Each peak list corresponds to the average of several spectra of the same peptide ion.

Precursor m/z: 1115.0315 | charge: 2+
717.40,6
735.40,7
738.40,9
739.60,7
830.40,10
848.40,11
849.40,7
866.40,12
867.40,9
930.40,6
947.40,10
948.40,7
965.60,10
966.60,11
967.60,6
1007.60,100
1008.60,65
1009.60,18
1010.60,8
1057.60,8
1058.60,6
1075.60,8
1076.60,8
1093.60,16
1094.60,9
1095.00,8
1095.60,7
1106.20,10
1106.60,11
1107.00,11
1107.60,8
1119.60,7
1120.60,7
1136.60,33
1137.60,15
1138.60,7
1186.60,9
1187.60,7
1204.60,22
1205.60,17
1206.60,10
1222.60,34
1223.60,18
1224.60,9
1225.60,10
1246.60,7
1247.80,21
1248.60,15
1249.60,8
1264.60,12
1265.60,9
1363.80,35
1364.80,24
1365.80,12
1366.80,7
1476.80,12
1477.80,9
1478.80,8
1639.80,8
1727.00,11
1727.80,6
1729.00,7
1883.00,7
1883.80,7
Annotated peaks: 738.40 -> y6; 1007.60 -> y9 +PGD; 1136.60 -> y10 +E; 1264.60 -> y11 +Q; 1363.80 -> y12 +V; 1476.80 -> y13 +I; 1639.80 -> y14 +Y; 1727.00 -> y15 +S; 1057.60 -> y20²⁺; 866.40 -> b9; 965.60 -> b10 +V; 1093.60 -> b11 +Q; 1222.60 -> b12 +E; 1119.60 -> y10-NH3; 1246.60 -> y11-H2O; 735.40 -> b8-H2O; 848.40 -> b9-H2O; 1075.60 -> b11-H2O; 1076.60 -> b11-NH3; 1204.60 -> b12-H2O; 1106.20 -> precursor-H2O²⁺; 867.40 -> b9 M+1; 1008.60 -> y9 M+1; 1094.60 -> b11 M+1; 1137.60 -> y10 M+1; 1223.60 -> b12 M+1; 1265.60 -> y11 M+1; 1364.80 -> y12 M+1; 1477.80 -> y13 M+1; 1727.80 -> y15 M+1
Best hit: DGSSGVSYIVQEPGDYEVSIK
Probability: 99%
Alternatives: none found
PTMs: none | Elemental formula: C97H149N23O37 | Order not fixed by the main ion series: G2-V6, P13-D15, Y16-K21

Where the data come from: The specimen is from Danio rerio. Ion dissociation was performed by CID. The fragment scans are low resolution (about ±0.5 m/z).